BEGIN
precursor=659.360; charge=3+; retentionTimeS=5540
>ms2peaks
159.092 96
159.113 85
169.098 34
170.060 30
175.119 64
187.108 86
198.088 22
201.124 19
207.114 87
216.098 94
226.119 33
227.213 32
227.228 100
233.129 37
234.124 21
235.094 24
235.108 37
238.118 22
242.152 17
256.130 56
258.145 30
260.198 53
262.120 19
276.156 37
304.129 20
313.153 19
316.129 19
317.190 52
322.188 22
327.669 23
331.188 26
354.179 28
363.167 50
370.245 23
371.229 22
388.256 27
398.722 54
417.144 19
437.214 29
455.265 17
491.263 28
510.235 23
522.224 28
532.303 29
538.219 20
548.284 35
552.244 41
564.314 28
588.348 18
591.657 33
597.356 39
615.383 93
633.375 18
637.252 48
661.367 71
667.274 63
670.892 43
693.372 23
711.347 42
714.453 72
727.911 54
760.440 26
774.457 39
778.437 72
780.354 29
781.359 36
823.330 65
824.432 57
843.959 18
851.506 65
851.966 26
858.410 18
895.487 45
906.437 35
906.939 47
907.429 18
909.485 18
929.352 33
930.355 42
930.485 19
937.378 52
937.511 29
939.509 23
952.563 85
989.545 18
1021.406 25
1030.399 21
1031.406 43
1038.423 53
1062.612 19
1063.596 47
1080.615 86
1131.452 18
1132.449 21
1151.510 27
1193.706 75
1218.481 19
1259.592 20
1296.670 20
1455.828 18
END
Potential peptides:
- VSSFTNFIQTHVGGIQLK (99%)
Modifications: none
Monoisotopic mass: 1975.0527 Da
Explained intensity: 35%
Backbone bonds with an ion: 13 of 17
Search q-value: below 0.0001
Protein: Uncharacterized protein LOC436869 precursor (fd15b06, Q6DHH4)
Residues: 264-281
Neutral mass: 1975.058 Da
Residues the ladder does not order: V1-S2, G13-I15, L17-K18
Peak identities: y6 = 615.383 | b2 = 187.108 | y10 = 1080.615 | y9 = 952.563 | a2 = 159.113 | y11 = 1193.706 | y7 = 714.453 | y14^2 = 778.437 | y8 = 851.506 | b3-H2O = 256.130 | y13^2 = 727.911 | y2 = 260.198 | int(FTN) = 363.167 | y10-NH3 = 1063.596 | y16^2 = 895.487 | y12^2 = 670.892 | y11^2 = 597.356 | b2-H2O = 169.098 | y10-NH3^2 = 532.303 | y3 = 388.256 | y15^2 = 851.966 | y3-H2O = 370.245 | int(FTNF) = 510.235 | y3-NH3 = 371.229 | y17-NH3^2 = 930.485 | y10-H2O = 1062.612 | y11-H2O^2 = 588.348

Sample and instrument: The sample was prepared from Danio rerio. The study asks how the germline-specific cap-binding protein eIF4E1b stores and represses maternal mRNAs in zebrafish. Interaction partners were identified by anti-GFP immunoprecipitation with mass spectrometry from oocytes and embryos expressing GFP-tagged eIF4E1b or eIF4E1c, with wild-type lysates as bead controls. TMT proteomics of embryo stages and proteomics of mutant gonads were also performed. Protein cleavage by trypsin. Fragmentation method: HCD.